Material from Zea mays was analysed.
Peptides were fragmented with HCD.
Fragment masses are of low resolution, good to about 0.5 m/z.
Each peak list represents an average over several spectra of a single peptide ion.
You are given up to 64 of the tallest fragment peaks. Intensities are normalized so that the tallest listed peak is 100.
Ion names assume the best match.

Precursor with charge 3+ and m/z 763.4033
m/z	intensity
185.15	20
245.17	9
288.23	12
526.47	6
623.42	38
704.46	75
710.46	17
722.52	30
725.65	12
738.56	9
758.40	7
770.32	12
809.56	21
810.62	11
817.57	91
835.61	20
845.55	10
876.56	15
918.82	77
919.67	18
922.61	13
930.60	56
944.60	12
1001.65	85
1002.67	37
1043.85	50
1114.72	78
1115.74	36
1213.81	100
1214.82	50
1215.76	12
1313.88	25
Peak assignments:
ion	m/z
b2-H2O	185.15
y2	288.23
y6	704.46
y13++	725.65
y7	817.57
y17++	918.82
y8	930.60
y9	1001.65
y9 M+1	1002.67
y19++	1043.85
y10	1114.72
y10 M+1	1115.74
y11	1213.81
y11 M+1	1214.82
Plausible peptides: {"MAYSPTTSHVVIAILEDATIR": 0.99}
PTMs: none | Theoretical neutral mass: 2287.1882 Da | Share of listed intensity explained: 73% | Order not fixed by the main ion series: M1-A2, Y3-S4, P5-S8, H9-V10, E16-T19, I20-R21